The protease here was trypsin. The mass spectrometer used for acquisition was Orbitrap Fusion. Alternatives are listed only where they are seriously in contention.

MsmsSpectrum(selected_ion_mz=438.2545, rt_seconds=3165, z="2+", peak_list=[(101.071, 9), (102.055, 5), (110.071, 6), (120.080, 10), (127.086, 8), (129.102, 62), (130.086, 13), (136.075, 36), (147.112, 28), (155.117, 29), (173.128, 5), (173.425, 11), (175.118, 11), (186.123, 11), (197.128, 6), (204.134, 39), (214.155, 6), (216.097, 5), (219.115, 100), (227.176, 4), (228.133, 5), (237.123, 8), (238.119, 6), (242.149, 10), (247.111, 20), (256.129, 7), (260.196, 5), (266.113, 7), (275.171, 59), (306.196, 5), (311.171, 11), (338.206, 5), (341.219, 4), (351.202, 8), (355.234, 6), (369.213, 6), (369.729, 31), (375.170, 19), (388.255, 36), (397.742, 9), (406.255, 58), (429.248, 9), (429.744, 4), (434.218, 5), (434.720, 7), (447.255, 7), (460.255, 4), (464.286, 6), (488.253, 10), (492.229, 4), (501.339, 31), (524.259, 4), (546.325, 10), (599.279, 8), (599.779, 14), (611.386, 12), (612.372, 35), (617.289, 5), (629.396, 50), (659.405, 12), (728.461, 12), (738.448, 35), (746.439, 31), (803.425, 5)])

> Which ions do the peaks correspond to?
immonium Q: 101.07
y1-18: 129.10
y1-17: 130.09
y1: 147.11
y2-18: 186.12
y2: 204.13
QI-28 internal: 214.16
a2: 219.12
II internal: 227.18
VQ internal: 228.13
QI internal: 242.15
b2: 247.11
y3: 275.17
b3-64: 311.17
VQI internal: 341.22
QII internal: 355.23
b3: 375.17
y4: 388.26
prec-64^2: 406.26
prec-18^2: 429.25
prec-17^2: 429.74
a4: 460.26
b4: 488.25
y5: 501.34
y6-17: 612.37
y6: 629.40
y7: 728.46

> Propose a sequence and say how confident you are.
M[Oxidation]VQIIAGK, 0.99

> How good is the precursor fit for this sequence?
Theoretical m/z 438.2546; mass error -0.2 ppm.

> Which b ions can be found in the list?
b2, b3 and b4.